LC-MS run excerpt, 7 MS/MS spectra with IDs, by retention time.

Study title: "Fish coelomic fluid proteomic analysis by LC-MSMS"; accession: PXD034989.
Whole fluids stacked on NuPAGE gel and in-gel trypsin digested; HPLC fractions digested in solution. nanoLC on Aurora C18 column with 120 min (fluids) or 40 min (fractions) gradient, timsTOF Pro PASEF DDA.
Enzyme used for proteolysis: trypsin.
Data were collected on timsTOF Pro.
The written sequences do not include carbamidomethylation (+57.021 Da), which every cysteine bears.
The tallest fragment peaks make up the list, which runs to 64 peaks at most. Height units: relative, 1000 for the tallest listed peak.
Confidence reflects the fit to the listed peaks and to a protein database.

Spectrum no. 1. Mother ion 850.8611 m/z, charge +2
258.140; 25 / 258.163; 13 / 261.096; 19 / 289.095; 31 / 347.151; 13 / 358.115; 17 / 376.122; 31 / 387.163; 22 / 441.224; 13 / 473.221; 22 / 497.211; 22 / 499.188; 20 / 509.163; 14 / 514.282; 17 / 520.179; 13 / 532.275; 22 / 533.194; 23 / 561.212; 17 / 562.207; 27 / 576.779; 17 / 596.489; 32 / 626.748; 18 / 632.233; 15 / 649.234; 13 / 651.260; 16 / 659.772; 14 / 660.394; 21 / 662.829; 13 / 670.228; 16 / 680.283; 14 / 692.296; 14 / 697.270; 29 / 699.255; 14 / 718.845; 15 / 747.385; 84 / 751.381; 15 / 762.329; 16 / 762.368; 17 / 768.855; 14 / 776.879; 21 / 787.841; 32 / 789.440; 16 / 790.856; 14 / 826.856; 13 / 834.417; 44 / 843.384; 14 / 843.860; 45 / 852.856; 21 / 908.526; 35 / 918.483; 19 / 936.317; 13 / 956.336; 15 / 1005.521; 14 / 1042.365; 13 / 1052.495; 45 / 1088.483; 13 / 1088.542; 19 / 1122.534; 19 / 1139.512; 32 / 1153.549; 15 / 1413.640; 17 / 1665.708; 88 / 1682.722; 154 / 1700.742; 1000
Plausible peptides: {"CQSWSSMSPHTHQK": 0.90}
Modified residues: only the fixed ones; Neutral mass: 1699.708 Da; Stretches of unproven order: C1-Q2, S6-M7, P9-K14
Fragment assignments: 258.14 y2-NH3, 261.10 a2, 289.10 b2, 358.12 b3-H2O, 376.12 b3, 562.21 b4, 649.23 b5, 747.39 y6, 762.33 y13-NH3²⁺, 834.42 y7, 936.32 b8-H2O, 1052.50 y9, 1139.51 y10

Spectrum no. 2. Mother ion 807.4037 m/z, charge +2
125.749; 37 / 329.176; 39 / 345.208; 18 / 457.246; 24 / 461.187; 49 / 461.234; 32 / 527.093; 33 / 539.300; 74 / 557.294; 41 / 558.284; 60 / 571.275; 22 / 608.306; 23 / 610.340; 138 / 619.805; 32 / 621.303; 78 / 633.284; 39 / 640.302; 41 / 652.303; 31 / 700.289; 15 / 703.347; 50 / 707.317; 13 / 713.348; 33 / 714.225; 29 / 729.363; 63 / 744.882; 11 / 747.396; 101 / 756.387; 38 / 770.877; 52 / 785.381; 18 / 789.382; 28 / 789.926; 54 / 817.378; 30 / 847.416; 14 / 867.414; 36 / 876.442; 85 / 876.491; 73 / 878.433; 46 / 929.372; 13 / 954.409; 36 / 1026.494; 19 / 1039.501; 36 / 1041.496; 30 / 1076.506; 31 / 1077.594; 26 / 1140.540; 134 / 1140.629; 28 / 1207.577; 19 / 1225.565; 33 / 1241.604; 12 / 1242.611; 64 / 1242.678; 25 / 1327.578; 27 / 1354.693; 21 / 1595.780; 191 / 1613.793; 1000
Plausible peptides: {"TGTITTYEHAHNLR": 0.99}
Modified residues: none; Neutral mass: 1612.793 Da; Stretches of unproven order: T1-T3, H11-R14
Fragment assignments: 539.30 y4, 557.29 b6-H2O, 610.34 y5, 621.30 y10²⁺, 747.40 y6, 867.41 b8, 876.44 y7, 1039.50 y8, 1140.54 y9, 1241.60 y10, 1354.69 y11, 1613.79 prec

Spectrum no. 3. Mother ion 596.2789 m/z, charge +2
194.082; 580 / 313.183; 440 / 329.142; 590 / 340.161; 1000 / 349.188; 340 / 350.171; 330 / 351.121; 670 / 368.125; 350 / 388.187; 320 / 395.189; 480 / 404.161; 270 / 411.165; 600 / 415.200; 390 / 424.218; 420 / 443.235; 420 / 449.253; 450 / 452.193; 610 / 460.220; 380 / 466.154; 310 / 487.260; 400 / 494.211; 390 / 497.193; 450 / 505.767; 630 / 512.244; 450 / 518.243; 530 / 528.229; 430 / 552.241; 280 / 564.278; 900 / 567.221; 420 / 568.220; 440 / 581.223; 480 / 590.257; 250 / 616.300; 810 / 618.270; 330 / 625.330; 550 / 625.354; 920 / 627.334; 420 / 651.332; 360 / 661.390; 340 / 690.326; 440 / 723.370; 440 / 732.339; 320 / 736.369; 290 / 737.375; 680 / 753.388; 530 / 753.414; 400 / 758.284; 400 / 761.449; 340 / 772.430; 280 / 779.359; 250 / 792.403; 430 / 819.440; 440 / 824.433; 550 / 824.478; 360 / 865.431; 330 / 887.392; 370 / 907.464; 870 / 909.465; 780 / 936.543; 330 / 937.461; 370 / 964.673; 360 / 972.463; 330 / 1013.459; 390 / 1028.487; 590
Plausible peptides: {"YGM[Oxidation]AQLYMAK": 0.90}
Modified residues: oxidation on M3; Neutral mass: 1190.543 Da; Stretches of unproven order: G2-M3, M8-K10
Fragment assignments: 349.19 y3, 368.13 b3, 512.24 y4, 564.28 prec-CH4SO²⁺, 567.22 b5, 616.30 b6-CH4SO, 625.33 y5, 736.37 y6-NH3, 753.39 y6, 824.43 y7, 907.46 y8-CH4SO, 1028.49 y9

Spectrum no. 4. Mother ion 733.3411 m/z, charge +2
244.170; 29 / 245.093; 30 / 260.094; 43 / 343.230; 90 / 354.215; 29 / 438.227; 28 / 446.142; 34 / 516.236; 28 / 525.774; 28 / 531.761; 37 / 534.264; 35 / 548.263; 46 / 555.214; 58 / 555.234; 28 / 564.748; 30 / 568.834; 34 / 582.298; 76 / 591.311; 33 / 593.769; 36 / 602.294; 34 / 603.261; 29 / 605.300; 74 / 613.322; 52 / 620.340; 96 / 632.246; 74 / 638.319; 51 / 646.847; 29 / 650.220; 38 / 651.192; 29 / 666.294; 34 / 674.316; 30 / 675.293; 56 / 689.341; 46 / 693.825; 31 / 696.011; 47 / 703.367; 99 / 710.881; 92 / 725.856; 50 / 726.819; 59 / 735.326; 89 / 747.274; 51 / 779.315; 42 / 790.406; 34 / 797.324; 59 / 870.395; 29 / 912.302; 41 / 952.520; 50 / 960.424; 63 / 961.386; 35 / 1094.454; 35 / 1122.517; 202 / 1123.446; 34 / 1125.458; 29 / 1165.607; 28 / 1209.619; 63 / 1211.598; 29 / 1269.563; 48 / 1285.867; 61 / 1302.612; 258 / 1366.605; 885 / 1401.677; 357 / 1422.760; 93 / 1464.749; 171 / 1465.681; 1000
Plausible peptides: {"VPM[Oxidation]MQQDNYPVK": 0.95}
Modified residues: oxidation on M3; Neutral mass: 1464.668 Da; Stretches of unproven order: M4-Q5, Q6-D7, N8-Y9, P10-K12
Fragment assignments: 343.23 y3, 603.26 b5, 620.34 y5, 632.25 int PM[Oxidation]MQQ, 675.29 y11-NH3²⁺, 747.27 int PM[Oxidation]MQQD, 1122.52 y9, 1123.45 b9, 1269.56 y10, 1302.61 y11-CH4SO, 1366.61 y11, 1465.68 prec

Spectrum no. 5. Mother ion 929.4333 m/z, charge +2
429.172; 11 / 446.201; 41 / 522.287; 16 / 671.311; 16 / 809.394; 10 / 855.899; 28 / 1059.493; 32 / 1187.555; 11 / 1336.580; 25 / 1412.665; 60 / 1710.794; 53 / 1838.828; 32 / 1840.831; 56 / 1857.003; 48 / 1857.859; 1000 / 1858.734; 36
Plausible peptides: {"FPSNPQQSYSAEFEVK": 0.90}
Modified residues: none; Neutral mass: 1856.852 Da; Stretches of unproven order: P2-N4, P5-Q6, S8-Y9, S10-E12, F13-K16
Fragment assignments: 429.17 b4-NH3, 446.20 b4, 522.29 y4, 671.31 b6, 809.39 y7, 855.90 y15²⁺, 1059.49 y9, 1187.56 y10, 1336.58 b12, 1412.67 y12, 1710.79 y15, 1857.86 prec

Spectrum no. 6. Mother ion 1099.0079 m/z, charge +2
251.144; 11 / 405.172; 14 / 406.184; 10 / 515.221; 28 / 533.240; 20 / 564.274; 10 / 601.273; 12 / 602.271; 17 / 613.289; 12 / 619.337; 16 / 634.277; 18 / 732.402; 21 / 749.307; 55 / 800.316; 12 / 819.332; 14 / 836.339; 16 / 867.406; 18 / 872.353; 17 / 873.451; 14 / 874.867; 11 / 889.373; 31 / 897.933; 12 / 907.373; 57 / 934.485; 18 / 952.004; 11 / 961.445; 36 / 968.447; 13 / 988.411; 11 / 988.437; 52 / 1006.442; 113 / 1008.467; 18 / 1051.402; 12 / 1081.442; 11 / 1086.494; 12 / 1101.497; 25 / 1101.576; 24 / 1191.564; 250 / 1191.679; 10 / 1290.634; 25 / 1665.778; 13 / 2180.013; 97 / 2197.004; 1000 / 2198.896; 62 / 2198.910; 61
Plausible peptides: {"EFQGATDSAVPCAMMLELAR": 0.90}
Modified residues: only the fixed ones; Neutral mass: 2196.001 Da; Stretches of unproven order: E1-Q3, G4-A5, P11-C12, A13-M14, M15-R20
Fragment assignments: 405.17 b3, 515.22 b5-H2O, 533.24 b5, 634.28 b6, 732.40 y6, 749.31 b7, 836.34 b8, 889.37 b9-H2O, 907.37 b9, 934.49 y8, 988.44 b10-H2O, 1006.44 b10, 1191.56 y10, 1290.63 y11, 2197.00 prec

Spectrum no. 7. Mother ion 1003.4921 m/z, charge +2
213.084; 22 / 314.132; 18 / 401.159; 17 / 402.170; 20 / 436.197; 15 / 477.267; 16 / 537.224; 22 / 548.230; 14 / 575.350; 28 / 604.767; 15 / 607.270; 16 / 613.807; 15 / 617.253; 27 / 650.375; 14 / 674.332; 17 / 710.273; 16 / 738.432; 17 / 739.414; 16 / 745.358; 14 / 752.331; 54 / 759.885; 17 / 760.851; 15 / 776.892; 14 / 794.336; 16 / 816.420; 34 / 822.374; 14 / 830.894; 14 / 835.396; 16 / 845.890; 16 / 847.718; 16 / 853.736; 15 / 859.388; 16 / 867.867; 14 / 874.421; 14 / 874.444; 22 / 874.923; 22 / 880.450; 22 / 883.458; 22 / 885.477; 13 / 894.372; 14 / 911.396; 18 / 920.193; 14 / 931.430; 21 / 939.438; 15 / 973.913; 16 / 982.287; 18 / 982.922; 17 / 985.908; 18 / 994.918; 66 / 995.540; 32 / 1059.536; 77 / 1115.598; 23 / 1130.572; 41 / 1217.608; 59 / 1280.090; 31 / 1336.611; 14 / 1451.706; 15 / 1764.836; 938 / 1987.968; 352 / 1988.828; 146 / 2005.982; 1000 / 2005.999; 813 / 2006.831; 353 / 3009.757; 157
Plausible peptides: {"QIPDTSFSASSFYSSLLR": 0.90}
Modified residues: none; Neutral mass: 2004.970 Da; Stretches of unproven order: Q1-I2, P3-D4, S6-F7, F12-Y13, S14-R18
Fragment assignments: 314.13 int PDT, 548.23 int PDTSF, 575.35 y5, 674.33 y12-NH3²⁺, 776.89 y14²⁺, 859.39 b8-NH3, 874.42 y16-NH3²⁺, 874.92 y16-NH3²⁺ iso1, 885.48 y7, 1059.54 y9, 1130.57 y10, 1217.61 y11, 1451.71 y13, 1764.84 y16, 2005.98 prec